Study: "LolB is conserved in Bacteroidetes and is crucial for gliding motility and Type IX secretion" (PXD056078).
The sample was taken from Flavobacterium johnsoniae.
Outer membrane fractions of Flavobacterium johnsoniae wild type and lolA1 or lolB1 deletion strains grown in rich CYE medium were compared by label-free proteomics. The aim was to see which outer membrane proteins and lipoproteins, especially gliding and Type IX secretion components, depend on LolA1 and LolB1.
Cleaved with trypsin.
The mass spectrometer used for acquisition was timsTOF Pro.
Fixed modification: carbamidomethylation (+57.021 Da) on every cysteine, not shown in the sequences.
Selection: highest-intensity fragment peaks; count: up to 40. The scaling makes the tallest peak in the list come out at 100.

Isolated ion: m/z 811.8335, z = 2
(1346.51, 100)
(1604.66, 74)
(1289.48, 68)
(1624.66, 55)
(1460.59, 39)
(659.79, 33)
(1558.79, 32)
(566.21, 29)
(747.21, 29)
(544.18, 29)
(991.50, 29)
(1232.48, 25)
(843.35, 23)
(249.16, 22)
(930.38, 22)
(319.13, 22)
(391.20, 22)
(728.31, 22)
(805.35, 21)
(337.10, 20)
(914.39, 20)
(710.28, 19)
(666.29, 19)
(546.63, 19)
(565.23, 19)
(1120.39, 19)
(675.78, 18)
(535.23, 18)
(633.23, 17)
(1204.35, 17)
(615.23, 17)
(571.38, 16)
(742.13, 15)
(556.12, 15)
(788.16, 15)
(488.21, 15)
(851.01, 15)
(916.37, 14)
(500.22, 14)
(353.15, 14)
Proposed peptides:
1. YLGGDGM(ox)ANYSMDGR (75%)
Assignments:
249.16 → a2
391.20 → b4
488.21 → b5-18
565.23 → y5
710.28 → b7
728.31 → y6
1232.48 → y11
1289.48 → y12
1346.51 → y13